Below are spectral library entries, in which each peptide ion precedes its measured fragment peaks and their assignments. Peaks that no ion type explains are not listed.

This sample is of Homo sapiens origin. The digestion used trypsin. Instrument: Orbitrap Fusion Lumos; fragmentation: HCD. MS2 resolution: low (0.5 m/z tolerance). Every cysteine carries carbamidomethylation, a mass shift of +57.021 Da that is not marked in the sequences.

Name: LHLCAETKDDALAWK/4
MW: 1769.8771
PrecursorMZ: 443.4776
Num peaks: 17
147.12 61 y1+
159.08 47 W immonium
223.18 22 a2+
251.13 82 b2+
298.15 44 b5++
316.17 19 y2-NH3+ or y8+++
333.22 58 y2+
364.23 46 b3+
404.23 100 y3+
405.09 32 y3+ isotope
517.29 35 y4+
524.21 29 b4+
534.67 26 b9++
592.21 34 b10++
595.30 23 b5+
724.29 23 b6+
818.32 20 y7+
Confidence in the match: 99%